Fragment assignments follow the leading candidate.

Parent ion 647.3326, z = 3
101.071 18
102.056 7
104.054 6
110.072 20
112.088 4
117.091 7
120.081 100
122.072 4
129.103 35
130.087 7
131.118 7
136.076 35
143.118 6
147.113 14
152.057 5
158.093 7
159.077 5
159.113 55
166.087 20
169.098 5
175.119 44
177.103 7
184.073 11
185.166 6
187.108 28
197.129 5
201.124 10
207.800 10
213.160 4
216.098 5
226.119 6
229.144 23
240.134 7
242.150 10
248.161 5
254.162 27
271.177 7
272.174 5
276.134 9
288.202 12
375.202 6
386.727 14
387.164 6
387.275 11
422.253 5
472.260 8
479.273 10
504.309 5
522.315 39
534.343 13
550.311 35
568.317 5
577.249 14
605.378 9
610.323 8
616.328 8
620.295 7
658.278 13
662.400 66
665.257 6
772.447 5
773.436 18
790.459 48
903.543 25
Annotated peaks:
101.071 immonium Q
112.088 immonium R-NH3
120.081 immonium F
136.076 immonium Y
158.093 y1-NH3
159.077 int GT
159.113 a2
169.098 b2-H2O
175.119 y1
185.166 int VI-CO
187.108 b2
213.160 int VI
216.098 int TN
242.150 int IQ
271.177 y2-NH3
276.134 int GAF
288.202 y2
375.202 int GAFV
387.164 int GTNN
387.275 y3
534.343 y4
605.378 y5
662.400 y6
773.436 y7-NH3
790.459 y7
903.543 y8
Best match: SVYGTNNDSVIQGAFVIR (prob. 99%)
Modifications: none
Elemental formula: C85H134N24O28
Calculated monoisotopic mass: 1938.9799 Da
Precursor error: -2.0 ppm
Share of listed intensity explained: 56%
Bonds covered: 9 of 17
Species: Neurospora crassa
Measured neutral mass: 1938.976 Da
Order not shown by the fragments: S1-V2, Y3-V10

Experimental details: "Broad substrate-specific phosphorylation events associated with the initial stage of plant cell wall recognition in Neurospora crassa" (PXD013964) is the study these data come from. The sample originates from Neurospora crassa. Enzyme: trypsin. The instrument was Q Exactive.